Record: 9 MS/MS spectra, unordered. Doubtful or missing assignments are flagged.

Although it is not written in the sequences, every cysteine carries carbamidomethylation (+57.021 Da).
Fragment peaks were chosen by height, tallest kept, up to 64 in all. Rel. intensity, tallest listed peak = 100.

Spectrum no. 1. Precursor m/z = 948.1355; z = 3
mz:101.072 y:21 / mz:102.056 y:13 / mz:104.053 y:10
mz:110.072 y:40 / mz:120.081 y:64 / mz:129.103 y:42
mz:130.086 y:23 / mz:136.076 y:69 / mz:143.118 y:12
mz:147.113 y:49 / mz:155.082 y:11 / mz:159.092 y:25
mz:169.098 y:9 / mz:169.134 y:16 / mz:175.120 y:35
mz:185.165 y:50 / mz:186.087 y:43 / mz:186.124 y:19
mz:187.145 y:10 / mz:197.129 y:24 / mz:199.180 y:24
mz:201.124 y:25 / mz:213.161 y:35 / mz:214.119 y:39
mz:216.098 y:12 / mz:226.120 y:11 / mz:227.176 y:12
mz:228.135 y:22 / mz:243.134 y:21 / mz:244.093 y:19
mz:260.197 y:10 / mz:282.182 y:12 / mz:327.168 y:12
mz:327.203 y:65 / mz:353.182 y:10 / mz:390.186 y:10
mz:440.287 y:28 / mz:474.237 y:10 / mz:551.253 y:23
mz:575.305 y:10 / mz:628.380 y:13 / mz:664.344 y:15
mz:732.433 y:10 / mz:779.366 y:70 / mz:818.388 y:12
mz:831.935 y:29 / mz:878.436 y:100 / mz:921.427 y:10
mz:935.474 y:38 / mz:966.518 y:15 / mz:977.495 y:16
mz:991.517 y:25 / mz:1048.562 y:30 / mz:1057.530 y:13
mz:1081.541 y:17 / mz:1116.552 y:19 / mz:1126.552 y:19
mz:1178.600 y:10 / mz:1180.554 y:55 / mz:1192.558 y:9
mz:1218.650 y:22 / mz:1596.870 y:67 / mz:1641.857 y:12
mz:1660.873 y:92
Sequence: NADMLYNVATAQLEVQDYAAATQTLK [0.90]
Molecular formula: C123H196N32O43S | Mass error: -0.3 ppm | Intensity explained: 27% | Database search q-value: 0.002
Ion assignments: 147.11 (y1+), 260.20 (y2+), 732.43 (y7+), 966.52 (y9+), 1081.54 (y10+), 186.09 (b2+), 921.43 (b8+), 129.10 (y1-H2O+), 130.09 (y1-NH3+), 1660.87 (y15-H2O+), 214.12 (internal-AAA), 101.07 (Q immonium), 102.06 (E immonium), 104.05 (M immonium), 136.08 (Y immonium)

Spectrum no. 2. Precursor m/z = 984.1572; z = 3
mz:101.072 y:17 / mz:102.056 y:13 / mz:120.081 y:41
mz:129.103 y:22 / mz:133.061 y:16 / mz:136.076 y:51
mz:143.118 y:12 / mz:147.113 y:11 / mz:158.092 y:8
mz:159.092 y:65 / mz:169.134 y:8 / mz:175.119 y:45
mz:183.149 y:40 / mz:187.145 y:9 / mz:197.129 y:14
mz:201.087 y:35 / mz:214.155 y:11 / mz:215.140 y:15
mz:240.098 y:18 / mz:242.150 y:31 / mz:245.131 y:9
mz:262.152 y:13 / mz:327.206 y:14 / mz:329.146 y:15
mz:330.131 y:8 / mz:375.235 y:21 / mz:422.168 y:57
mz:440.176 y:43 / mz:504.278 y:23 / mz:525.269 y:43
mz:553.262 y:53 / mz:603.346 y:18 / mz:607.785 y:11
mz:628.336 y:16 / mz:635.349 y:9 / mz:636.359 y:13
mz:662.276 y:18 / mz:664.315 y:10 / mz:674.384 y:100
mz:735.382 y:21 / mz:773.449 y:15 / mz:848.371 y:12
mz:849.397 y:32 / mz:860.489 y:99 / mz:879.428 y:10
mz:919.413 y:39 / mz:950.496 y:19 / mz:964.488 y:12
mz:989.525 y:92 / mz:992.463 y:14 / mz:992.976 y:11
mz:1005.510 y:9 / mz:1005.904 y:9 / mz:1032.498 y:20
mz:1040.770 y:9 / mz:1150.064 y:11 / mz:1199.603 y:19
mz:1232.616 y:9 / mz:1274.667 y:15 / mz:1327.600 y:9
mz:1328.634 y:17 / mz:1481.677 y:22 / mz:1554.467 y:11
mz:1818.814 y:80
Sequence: [-17.0265]-QSPSGIVTLTHGLGDSANGWESVAVELSR [0.99]
Molecular formula: C127H200N36O45 | Mass error: +1.0 ppm | Intensity explained: 54% | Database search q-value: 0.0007
Ion assignments: 175.12 (y1+), 262.15 (y2+), 375.24 (y3+), 504.28 (y4+), 603.35 (y5+), 674.38 (y6+), 773.45 (y7+), 860.49 (y8+), 989.53 (y9+), 1232.62 (y11+), 1150.06 (y22++), 1199.60 (y23++), 440.18 (b5+), 553.26 (b6+), 1274.67 (b13+), 158.09 (y1-NH3+), 422.17 (b5-H2O+), 950.50 (b10-NH3+), 879.43 (b19-H2O++), 525.27 (a6+), 187.15 (internal-TL-CO), 197.13 (internal-TL-H2O), 215.14 (internal-TL), 329.15 (internal-SPSG), 101.07 (Q immonium), 102.06 (E immonium), 159.09 (W immonium)

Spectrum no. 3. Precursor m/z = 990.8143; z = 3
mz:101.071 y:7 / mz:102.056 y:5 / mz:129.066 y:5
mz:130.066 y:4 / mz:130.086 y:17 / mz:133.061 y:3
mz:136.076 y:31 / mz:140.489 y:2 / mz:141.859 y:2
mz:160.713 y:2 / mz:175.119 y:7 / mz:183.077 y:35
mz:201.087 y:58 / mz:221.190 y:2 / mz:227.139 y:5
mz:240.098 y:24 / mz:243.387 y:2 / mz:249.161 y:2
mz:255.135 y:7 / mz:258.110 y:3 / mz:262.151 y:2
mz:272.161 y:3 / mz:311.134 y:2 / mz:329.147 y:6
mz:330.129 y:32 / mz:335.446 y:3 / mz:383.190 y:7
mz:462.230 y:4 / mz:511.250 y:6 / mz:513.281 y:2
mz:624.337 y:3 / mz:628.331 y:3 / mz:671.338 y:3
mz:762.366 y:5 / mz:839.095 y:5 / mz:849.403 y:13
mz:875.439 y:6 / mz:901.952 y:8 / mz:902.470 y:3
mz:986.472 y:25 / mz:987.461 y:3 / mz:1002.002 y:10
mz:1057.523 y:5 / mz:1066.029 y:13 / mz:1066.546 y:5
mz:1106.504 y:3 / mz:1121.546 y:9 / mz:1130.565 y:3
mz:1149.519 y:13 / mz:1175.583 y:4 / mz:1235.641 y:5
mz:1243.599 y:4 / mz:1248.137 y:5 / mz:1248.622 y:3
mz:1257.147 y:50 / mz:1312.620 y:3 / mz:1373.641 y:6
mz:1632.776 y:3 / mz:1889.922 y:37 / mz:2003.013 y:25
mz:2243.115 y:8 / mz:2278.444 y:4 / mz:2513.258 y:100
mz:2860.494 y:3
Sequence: [+42.0106]-SVEQPEQQISGLLEQLYHSSNVSAER [0.90]
Molecular formula: C126H200N36O47 | Mass error: -5.2 ppm | Intensity explained: 33% | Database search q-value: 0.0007
Ion assignments: 175.12 (y1+), 462.23 (y4+), 762.37 (y7+), 849.40 (y8+), 986.47 (y9+), 1149.52 (y10+), 1632.78 (y14+), 901.95 (y16++), 1889.92 (y17+), 2003.01 (y18+), 1002.00 (y18++), 1066.03 (y19++), 1373.64 (y12-NH3+), 1057.52 (y19-NH3++), 1121.55 (y20-NH3++), 102.06 (a1+), 101.07 (Q immonium), 136.08 (Y immonium)

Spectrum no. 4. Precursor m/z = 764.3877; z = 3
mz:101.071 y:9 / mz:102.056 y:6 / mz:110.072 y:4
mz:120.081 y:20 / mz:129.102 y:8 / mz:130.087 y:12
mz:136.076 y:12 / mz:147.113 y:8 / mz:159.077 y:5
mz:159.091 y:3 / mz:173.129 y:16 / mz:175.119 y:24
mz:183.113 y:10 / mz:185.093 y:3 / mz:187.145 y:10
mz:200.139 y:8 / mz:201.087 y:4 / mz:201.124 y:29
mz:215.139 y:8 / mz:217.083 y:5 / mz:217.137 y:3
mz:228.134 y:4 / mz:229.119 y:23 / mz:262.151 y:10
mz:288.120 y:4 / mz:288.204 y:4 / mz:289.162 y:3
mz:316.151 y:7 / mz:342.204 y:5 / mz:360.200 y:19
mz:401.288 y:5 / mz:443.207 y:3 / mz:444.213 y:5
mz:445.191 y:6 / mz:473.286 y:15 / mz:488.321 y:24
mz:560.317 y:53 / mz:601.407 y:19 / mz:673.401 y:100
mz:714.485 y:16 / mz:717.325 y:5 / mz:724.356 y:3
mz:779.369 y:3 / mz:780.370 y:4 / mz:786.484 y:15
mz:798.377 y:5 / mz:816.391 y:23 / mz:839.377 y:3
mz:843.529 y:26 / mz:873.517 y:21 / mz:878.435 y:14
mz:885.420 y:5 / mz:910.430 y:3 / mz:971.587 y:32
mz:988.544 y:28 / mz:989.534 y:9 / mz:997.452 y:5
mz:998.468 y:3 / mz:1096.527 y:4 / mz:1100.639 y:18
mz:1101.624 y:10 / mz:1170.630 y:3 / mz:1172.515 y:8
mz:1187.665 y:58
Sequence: SPSTASWVSAESLDSIISLANR [0.99]
Molecular formula: C98H159N27O36 | Mass error: -1.2 ppm | Intensity explained: 54% | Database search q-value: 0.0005
Ion assignments: 175.12 (y1+), 289.16 (y2+), 360.20 (y3+), 473.29 (y4+), 560.32 (y5+), 673.40 (y6+), 786.48 (y7+), 873.52 (y8+), 988.54 (y9+), 1101.62 (y10+), 185.09 (b2+), 444.21 (b5+), 717.33 (b7+), 816.39 (b8+), 798.38 (b8-H2O+), 885.42 (b9-H2O+), 1172.52 (b12-H2O+), 159.08 (internal-AS), 173.13 (internal-SL-CO), 183.11 (internal-SL-H2O), 201.09 (internal-AE), 201.12 (internal-SL), 217.08 (internal-ES), 229.12 (internal-LD), 288.12 (internal-SAE), 316.15 (internal-SLD), 445.19 (internal-ESLD), 102.06 (E immonium), 159.09 (W immonium)

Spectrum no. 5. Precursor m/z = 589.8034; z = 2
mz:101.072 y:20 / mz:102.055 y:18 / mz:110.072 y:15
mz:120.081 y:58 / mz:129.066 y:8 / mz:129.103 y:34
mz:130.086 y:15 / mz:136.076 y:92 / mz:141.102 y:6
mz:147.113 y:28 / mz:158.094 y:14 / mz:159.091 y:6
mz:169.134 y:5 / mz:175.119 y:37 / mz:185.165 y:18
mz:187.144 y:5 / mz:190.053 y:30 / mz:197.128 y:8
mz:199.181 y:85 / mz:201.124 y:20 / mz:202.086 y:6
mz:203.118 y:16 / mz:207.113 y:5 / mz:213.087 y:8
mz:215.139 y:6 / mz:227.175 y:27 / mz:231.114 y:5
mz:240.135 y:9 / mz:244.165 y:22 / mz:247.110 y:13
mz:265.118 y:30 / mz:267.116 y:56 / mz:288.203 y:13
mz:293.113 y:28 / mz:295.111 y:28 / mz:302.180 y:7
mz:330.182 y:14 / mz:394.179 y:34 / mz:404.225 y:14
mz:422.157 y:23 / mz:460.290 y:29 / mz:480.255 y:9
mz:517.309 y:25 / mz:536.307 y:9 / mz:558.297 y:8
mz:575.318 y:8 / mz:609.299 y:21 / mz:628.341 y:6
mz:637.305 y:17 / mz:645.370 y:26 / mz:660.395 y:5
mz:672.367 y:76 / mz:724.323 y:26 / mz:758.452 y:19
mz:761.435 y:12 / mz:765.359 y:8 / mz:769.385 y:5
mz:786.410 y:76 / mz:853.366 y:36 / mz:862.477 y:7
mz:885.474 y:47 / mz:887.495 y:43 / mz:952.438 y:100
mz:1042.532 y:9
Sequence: LIVEDEGTFR [0.99]
Molecular formula: C52H83N13O18 | Mass error: -4.8 ppm | Intensity explained: 29% | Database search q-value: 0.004
Ion assignments: 175.12 (y1+), 480.26 (y4+), 609.30 (y5+), 724.32 (y6+), 853.37 (y7+), 952.44 (y8+), 227.18 (b2+), 158.09 (y1-NH3+), 199.18 (a2+), 102.06 (E immonium), 120.08 (F immonium)

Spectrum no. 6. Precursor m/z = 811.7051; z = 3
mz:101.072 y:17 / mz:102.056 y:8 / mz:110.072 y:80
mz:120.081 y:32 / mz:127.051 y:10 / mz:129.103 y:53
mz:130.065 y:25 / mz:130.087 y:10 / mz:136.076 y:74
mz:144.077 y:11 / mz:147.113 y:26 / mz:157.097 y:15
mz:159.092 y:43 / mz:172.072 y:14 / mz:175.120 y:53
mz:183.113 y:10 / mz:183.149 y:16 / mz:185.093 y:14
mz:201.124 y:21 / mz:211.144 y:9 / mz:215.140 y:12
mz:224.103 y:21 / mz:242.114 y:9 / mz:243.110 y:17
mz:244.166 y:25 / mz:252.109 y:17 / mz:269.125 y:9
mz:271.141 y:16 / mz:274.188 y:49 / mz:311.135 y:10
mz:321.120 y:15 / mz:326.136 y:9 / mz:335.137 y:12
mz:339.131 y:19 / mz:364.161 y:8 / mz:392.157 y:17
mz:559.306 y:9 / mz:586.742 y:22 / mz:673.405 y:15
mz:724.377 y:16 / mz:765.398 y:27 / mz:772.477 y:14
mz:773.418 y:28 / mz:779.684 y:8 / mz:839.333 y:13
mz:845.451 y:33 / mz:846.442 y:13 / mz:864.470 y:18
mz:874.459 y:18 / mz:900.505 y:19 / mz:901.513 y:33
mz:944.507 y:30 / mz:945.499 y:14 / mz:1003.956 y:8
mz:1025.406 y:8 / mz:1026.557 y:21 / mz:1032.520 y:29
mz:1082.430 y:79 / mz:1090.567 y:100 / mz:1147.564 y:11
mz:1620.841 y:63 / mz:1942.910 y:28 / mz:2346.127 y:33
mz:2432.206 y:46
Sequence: NGPSAFQQHM[+15.9949]NDPEVM[+15.9949]NLMLK [0.50] or NGPSAFQQHM[+15.9949]NDPEVMNLM[+15.9949]LK [0.40]
Ion assignments (first sequence): 147.11 (y1+), 765.40 (y6+), 864.47 (y7+), 1090.57 (y9+), 1003.96 (y16++), 172.07 (b2+), 269.13 (b3+), 129.10 (y1-H2O+), 130.09 (y1-NH3+), 1942.91 (y16-CH4SO+), 339.13 (b4-NH3+), 144.08 (a2+), 224.10 (internal-GPS-H2O), 242.11 (internal-GPS), 101.07 (Q immonium), 102.06 (E immonium), 110.07 (H immonium), 120.08 (F immonium)

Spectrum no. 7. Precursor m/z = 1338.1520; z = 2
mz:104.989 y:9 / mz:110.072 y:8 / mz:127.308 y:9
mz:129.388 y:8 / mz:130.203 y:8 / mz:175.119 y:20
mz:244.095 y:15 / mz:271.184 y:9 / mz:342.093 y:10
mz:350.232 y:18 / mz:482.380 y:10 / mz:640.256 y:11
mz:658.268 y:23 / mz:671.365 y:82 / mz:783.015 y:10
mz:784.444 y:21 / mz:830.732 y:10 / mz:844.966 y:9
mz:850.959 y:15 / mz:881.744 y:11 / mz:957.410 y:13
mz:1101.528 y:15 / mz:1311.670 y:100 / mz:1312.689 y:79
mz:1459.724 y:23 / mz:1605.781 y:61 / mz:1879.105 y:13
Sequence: LGEDQDIDAIFFPISDDLPGGVWR [0.90]
Molecular formula: C122H179N29O39 | Mass error: -0.8 ppm | Intensity explained: 61% | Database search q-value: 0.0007
Ion assignments: 175.12 (y1+), 671.37 (y6+), 784.44 (y7+), 1101.53 (y10+), 1311.67 (y12+), 1605.78 (y14+), 658.27 (b6+), 957.41 (b9+), 850.96 (y15-H2O++), 640.26 (b6-H2O+), 244.10 (internal-DQ)

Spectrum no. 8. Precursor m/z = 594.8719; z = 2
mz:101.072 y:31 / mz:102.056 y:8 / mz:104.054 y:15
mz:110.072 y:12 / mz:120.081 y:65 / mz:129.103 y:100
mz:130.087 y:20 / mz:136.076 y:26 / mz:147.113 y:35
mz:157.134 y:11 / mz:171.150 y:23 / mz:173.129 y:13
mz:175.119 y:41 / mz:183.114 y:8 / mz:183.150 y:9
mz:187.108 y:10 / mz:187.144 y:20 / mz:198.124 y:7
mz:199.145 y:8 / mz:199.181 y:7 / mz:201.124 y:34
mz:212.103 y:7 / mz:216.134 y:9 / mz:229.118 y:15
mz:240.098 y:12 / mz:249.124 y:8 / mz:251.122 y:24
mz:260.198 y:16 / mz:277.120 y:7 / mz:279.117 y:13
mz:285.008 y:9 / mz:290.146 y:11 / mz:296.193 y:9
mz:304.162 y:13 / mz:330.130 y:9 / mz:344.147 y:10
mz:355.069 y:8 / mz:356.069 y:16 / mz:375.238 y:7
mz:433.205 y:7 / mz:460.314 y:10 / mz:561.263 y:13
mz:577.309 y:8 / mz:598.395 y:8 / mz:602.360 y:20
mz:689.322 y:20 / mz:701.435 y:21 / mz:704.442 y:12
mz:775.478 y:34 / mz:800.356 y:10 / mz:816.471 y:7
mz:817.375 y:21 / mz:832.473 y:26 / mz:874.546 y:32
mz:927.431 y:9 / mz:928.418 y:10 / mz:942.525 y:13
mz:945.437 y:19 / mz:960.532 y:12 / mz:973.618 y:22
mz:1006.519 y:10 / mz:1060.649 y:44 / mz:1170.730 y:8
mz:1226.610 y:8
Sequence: KSVVAMLSLLK [0.99]
Molecular formula: C54H101N13O14S | Mass error: -1.6 ppm | Intensity explained: 33% | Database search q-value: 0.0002
Ion assignments: 147.11 (y1+), 260.20 (y2+), 460.31 (y4+), 704.44 (y6+), 775.48 (y7+), 874.55 (y8+), 973.62 (y9+), 1060.65 (y10+), 216.13 (b2+), 816.47 (b8+), 129.10 (y1-H2O+), 130.09 (y1-NH3+), 198.12 (b2-H2O+), 104.05 (M immonium)

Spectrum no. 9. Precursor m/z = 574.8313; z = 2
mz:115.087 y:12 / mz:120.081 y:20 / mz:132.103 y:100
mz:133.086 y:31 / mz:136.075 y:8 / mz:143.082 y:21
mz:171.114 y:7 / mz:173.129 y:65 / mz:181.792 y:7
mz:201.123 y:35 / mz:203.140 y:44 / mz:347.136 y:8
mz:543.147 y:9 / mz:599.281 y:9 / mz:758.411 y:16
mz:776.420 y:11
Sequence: TVVEFLSVAAL [0.90]
Molecular formula: C54H89N11O16 | Mass error: -0.7 ppm | Intensity explained: 82% | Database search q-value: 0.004
Ion assignments: 132.10 (y1+), 203.14 (y2+), 201.12 (b2+), 776.42 (b7+), 758.41 (b7-H2O+), 173.13 (a2+), 115.09 (internal-AA-CO), 143.08 (internal-AA), 171.11 (internal-VA), 120.08 (F immonium)

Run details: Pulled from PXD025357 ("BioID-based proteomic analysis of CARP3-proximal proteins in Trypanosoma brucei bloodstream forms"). The biological source of the sample is Trypanosoma brucei. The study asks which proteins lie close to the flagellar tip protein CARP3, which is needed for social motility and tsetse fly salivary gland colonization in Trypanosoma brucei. Proteins were subjected to digestion with trypsin. Source instrument: Q Exactive. The software merged each recognised isotope cluster into one peak at charge 1.